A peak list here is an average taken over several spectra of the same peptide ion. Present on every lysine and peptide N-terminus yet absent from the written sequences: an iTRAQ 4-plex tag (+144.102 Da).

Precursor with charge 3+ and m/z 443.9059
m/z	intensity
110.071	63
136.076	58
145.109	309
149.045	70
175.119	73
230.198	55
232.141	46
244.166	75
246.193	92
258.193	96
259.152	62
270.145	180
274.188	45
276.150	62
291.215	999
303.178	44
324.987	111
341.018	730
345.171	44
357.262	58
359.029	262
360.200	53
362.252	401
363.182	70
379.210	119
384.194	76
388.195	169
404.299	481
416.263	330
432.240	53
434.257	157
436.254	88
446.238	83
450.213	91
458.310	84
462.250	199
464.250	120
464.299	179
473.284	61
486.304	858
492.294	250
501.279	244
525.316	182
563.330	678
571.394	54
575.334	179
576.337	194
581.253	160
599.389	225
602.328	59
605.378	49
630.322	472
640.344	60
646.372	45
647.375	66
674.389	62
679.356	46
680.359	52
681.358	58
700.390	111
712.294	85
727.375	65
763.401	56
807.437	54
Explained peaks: 175.119 = y1 +R | 303.178 = y2 +Q | 416.263 = y3 +L | 563.330 = y4 +F | 700.390 = y5 +H | 259.152 = b1 +N | 388.195 = b2 +E | 501.279 = b3 +L | 630.322 = b4 +E | 384.194 = b5++ +H | 360.200 = a2 | 473.284 = a3 | 602.328 = a4 | 110.071 = immonium H | 145.109 = whole tag
Sequences that fit:
1. NELEHFLQR - very strong
Modifications: only the fixed ones; Formula: C56[13C]3H92N17[15N]O17; Theoretical neutral mass: 1328.6959 Da; Matched intensity: 26%; Order taken from the database: none

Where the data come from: This sample is of Plasmodium falciparum origin. MS2 fragmentation method: HCD.